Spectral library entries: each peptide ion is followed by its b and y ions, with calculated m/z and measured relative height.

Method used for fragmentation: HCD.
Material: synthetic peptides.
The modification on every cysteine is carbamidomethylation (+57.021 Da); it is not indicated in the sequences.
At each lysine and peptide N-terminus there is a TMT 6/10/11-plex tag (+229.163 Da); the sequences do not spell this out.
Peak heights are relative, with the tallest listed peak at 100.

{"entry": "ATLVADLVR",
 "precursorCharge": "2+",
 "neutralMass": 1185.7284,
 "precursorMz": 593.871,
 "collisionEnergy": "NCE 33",
 "ms2": [[175.119, 45.0, "y1"], [274.187, 2.0, "y2"], [301.207, 19.0, "b1"], [387.271, 75.0, "y3"], [402.255, 11.0, "b2"], [502.298, 1.0, "y4"], [515.339, 17.0, "b3"], [573.336, 7.0, "y5"], [614.407, 21.0, "b4"], [672.404, 7.0, "y6"], [685.445, 9.0, "b5"], [785.488, 7.0, "y7"], [800.472, 100.0, "b6"], [886.536, 20.0, "y8"], [913.556, 27.0, "b7"], [1012.624, 14.0, "b8"]]}

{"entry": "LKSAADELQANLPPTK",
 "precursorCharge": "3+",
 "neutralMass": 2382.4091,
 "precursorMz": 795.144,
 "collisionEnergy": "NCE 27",
 "ms2": [[287.692, 9.0, "y3++"], [336.218, 32.0, "y4++"], [343.254, 3.0, "b1"], [350.760, 1.0, "b2++"], [376.276, 11.0, "y1"], [429.794, 2.0, "b4++"], [465.313, 2.0, "b5++"], [477.323, 7.0, "y2"], [522.826, 27.0, "b6++"], [574.376, 32.0, "y3"], [587.348, 32.0, "b7++"], [643.890, 25.0, "b8++"], [671.429, 100.0, "y4"], [700.512, 2.0, "b2"], [707.919, 52.0, "b9++"], [743.438, 36.0, "b10++"], [763.425, 6.0, "y12++"], [784.513, 5.0, "y5"], [800.459, 48.0, "b11++"], [857.001, 12.0, "b12++"], [858.581, 2.0, "b4"], [898.556, 4.0, "y6"], [929.618, 2.0, "b5"], [969.593, 5.0, "y7"], [1044.645, 7.0, "b6"], [1097.652, 2.0, "y8"], [1173.688, 7.0, "b7"], [1286.772, 8.0, "b8"], [1414.831, 4.0, "b9"], [1485.868, 2.0, "b10"], [1599.911, 6.0, "b11"], [1712.995, 2.0, "b12"]]}

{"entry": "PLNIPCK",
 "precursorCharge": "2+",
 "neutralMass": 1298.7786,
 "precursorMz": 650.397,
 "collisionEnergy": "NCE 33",
 "ms2": [[327.223, 1.0, "b1"], [376.276, 10.0, "y1"], [440.307, 15.0, "b2"], [536.306, 3.0, "y2"], [554.350, 41.0, "b3"], [633.359, 100.0, "y3"], [667.434, 46.0, "b4"], [746.443, 9.0, "y4"], [860.486, 8.0, "y5"], [924.517, 1.0, "b6"], [973.570, 3.0, "y6"]]}

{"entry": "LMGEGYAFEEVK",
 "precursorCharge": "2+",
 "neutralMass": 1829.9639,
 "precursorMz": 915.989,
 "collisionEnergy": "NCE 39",
 "ms2": [[343.254, 100.0, "b1"], [376.276, 91.0, "y1"], [474.295, 45.0, "b2"], [475.344, 45.0, "y2"], [531.316, 21.0, "b3"], [604.387, 30.0, "y3"], [660.359, 38.0, "b4"], [717.380, 32.0, "b5"], [733.429, 19.0, "y4"], [880.444, 37.0, "b6"], [951.481, 34.0, "b7"], [1098.549, 11.0, "b8"], [1114.598, 4.0, "y7"], [1171.620, 8.0, "y8"], [1227.592, 11.0, "b9"], [1356.634, 10.0, "b10"], [1357.684, 8.0, "y10"], [1455.703, 2.0, "b11"], [1488.724, 4.0, "y11"]]}